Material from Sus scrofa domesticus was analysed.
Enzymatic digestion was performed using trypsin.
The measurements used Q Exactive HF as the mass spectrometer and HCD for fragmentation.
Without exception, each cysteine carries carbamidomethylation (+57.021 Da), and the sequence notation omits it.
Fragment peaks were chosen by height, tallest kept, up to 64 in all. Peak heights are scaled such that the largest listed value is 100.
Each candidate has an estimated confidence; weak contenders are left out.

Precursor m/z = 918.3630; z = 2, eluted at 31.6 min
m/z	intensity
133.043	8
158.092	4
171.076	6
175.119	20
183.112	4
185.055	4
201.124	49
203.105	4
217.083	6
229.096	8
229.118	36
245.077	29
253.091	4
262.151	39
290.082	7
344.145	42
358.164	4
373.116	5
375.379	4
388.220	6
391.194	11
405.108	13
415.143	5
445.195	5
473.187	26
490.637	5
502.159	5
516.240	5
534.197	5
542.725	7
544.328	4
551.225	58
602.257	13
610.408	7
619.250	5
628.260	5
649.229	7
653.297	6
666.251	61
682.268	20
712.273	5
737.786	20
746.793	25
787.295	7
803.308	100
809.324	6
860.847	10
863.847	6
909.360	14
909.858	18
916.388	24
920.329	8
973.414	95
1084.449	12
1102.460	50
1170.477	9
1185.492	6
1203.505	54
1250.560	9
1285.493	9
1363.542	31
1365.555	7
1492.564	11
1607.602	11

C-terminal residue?
The residue is arginine (R).

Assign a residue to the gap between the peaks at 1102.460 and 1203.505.
The residue mass of threonine (T) is 101.048, which matches the gap of 101.045.

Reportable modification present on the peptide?
No, there is none to report.

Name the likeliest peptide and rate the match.
DLDECTEGLHDCESR
Posterior probability: 99%
Other candidates: none

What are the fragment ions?
175.119,y(1)
262.151,y(2)
391.194,y(3)
551.225,y(4)
666.251,y(5)
803.308,y(6)
916.388,y(7)
973.414,y(8)
1102.460,y(9)
1203.505,y(10)
602.257,y(10)(2+)
1363.542,y(11)
682.268,y(11)(2+)
1492.564,y(12)
746.793,y(12)(2+)
1607.602,y(13)
860.847,y(14)(2+)
229.118,b(2)
344.145,b(3)
473.187,b(4)
920.329,b(8)
1170.477,b(10)
1285.493,b(11)
158.092,y(1)-NH3
534.197,y(4)-NH3
649.229,y(5)-NH3
1084.449,y(9)-H2O
542.725,y(9)-H2O(2+)
1185.492,y(10)-H2O
737.786,y(12)-H2O(2+)
201.124,a(2)
445.195,a(4)
909.360,p-H2O(2+)
909.858,p-NH3(2+)
217.083,ES internal
245.077,DE internal
253.091,HD internal
290.082,EC internal
405.108,DEC internal
133.043,immonium C(cam)